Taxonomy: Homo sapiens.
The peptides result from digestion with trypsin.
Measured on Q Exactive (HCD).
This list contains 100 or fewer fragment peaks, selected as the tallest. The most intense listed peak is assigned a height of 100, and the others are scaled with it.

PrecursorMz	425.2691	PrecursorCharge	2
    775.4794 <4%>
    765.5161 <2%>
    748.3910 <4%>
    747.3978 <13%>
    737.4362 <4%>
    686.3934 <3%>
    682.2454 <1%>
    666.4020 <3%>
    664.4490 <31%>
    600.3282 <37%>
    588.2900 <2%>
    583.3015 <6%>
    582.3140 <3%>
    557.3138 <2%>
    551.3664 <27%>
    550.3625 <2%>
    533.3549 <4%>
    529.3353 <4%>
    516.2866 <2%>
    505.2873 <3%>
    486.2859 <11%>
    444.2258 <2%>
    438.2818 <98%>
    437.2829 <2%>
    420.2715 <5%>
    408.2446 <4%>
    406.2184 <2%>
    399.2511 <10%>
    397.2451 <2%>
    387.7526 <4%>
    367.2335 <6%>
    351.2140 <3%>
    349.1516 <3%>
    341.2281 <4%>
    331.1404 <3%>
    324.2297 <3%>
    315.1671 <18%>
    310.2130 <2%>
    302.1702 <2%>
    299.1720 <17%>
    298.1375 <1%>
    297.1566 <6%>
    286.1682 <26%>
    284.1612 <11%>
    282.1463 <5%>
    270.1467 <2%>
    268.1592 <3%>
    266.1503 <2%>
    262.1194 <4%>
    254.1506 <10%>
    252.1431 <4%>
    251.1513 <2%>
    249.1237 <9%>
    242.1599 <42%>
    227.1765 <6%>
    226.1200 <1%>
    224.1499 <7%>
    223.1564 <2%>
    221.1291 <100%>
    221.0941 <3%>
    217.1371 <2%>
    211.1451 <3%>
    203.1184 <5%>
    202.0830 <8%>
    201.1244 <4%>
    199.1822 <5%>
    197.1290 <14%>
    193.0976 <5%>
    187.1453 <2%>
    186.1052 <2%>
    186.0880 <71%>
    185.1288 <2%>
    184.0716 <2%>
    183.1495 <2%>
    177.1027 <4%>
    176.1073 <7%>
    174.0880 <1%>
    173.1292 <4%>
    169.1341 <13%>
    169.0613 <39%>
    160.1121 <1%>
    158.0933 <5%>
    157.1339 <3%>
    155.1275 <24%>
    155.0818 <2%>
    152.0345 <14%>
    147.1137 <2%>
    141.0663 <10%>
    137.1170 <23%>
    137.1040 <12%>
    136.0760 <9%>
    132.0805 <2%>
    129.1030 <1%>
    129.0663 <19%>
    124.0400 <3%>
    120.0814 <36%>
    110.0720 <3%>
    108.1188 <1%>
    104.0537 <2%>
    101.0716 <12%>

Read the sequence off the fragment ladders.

At charge 2+, a precursor m/z of 425.2691 gives a neutral mass of 848.524 Da.

The y series goes from the C-terminus, and its starting value is water plus a proton (19.018):
y1 155.1275: +136.1097 = K(+8.01)
y2 242.1599: +87.0324 = S
y3 341.2281: +99.0682 = V
y4 438.2818: +97.0537 = P
y5 551.3664: +113.0846 = L/I
y6 664.4490: +113.0826 = L/I
Whole peptide (MH+) minus the last y ion: 185.08 = a gap (could be A + N, or G + Q, in either order)

The b ions, taken from the N-terminus, build up from a proton (1.007):
b2 186.0880: +185.0807 = a gap (could be A + N, or G + Q, in either order)
b3 299.1720: +113.0840 = L/I

What the steps support is <185.0807>LLPVSK(+8.01); they leave the rest open. L = Leu or Ile.

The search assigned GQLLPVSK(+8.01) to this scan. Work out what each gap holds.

Gap 185.0807 -> GQ (185.080)
Total: 848.521 Da calculated, 848.524 Da from the precursor.

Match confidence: high, 99%
Peak identities: 155.13 is y1+ +K(+8.01); 242.16 is y2+ +S; 341.23 is y3+ +V; 438.28 is y4+ +P; 551.37 is y5+ +L; 664.45 is y6+ +L; 186.09 is b2+ +GQ; 299.17 is b3+ +L; 137.12 is y1-H2O+; 224.15 is y2-H2O+; 420.27 is y4-H2O+; 533.35 is y5-H2O+; 775.48 is y7-NH3+; 387.75 is y7-H2O++; 169.06 is b2-NH3+; 282.15 is b3-NH3+; 158.09 is a2+; 266.15 is int(PVS-H2O); 284.16 is int(PVS); 310.21 is int(LPV); 324.23 is int(LLP); 397.25 is int(LPVS); 101.07 is imm Q